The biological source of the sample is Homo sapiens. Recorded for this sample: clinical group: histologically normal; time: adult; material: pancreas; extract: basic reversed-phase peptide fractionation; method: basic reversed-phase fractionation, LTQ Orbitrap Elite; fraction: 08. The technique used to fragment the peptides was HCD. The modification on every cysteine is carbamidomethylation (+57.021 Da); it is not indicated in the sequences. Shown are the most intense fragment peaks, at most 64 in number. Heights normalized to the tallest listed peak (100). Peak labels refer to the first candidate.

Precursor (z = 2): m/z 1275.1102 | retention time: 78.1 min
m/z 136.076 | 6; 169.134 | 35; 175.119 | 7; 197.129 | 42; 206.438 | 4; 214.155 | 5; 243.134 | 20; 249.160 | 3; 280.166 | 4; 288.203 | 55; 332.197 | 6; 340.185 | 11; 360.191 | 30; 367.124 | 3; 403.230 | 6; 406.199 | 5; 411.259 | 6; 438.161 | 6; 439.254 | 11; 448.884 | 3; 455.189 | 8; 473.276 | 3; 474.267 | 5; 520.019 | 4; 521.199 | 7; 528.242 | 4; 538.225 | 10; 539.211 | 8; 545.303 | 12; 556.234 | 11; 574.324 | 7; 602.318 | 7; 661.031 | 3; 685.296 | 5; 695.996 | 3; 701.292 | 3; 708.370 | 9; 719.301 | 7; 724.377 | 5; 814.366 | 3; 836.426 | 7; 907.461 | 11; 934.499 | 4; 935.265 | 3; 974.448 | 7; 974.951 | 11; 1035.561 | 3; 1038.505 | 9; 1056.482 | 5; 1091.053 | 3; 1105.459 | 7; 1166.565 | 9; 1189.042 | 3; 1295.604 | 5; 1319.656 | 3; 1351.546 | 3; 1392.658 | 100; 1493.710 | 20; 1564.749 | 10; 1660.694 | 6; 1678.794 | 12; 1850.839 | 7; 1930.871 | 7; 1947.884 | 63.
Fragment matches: 1392.658: y12; 1947.884: y18; 288.203: y2; 197.129: internal PV; 169.134: internal PV-CO; 360.191: internal PVY; 1493.710: y13; 243.134: b2; 545.303: y5; 1678.794: y15; 556.234: internal PGDNAT; 439.254: b4; 974.951: y18++ isotope; 340.185: b3; 907.461: y8; 1564.749: y14; 708.370: y6; 1166.565: y10; 1038.505: y9; 455.189: internal PGDNA; 1930.871: y18-NH3; 574.324: a5; 602.318: b5; 836.426: y7; 974.448: y18++; 1850.839: y17; 175.119: y1; 411.259: a4; 403.230: y3; 136.076: immonium Y; 1295.604: y11; 474.267: y4; 685.296: internal PEQMAQ
Top candidate: LEPVYPGDNATPEQMAQYAADLR, 90%
Modifications: none; Elemental formula: C111H169N29O38S; Monoisotopic mass: 2548.1904 Da; Error: +6.1 ppm; Neutral mass: 2548.206 Da; Order not shown by the fragments: L1-E2, G7-D8